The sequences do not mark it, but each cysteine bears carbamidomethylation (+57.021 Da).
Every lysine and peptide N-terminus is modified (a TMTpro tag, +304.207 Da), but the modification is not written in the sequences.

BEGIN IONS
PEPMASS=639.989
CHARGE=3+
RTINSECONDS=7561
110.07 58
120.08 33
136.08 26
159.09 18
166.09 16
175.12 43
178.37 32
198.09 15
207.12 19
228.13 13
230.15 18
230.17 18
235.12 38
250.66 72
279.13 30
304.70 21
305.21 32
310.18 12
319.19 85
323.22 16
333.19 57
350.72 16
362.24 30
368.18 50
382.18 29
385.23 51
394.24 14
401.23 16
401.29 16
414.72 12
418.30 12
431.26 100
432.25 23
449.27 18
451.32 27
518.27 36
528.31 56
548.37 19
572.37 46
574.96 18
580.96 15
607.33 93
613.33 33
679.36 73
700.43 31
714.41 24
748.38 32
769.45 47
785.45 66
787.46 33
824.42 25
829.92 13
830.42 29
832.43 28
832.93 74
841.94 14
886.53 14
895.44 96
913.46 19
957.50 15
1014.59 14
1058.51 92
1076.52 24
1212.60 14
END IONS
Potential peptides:
1) FRWS[Phospho]GDAPSELLR (0.99)
PTMs: phosphorylation on S4 | Calculated mass: 1916.9471 Da | Share of listed intensity explained: 20% | Cleavages seen: 6 of 12 | Measured neutral mass: 1916.945 Da | Stretches of unproven order: F1-R2, W3-S4, G5-D6, P8-E10
Peak assignments:
607.33  prec-H3PO4+++
785.45  y(7)
175.12  y(1)
518.27  b(6)-H3PO4++
120.08  immonium F
305.21  intact tag
714.41  y(6)
432.25  b(4)-H3PO4++
304.70  b(2)++
159.09  immonium W
401.29  y(3)
957.50  y(9)
1212.60  y(11)-H3PO4

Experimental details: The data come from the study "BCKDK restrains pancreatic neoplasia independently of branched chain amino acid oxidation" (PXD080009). Origin (species): Mus musculus. The sample: material: pancreas tissue; extract: phosphopeptide enrichment (Fe-NTA). Proteolytic enzyme: trypsin. Acquisition details: instrument Orbitrap Fusion Lumos, fragmentation HCD.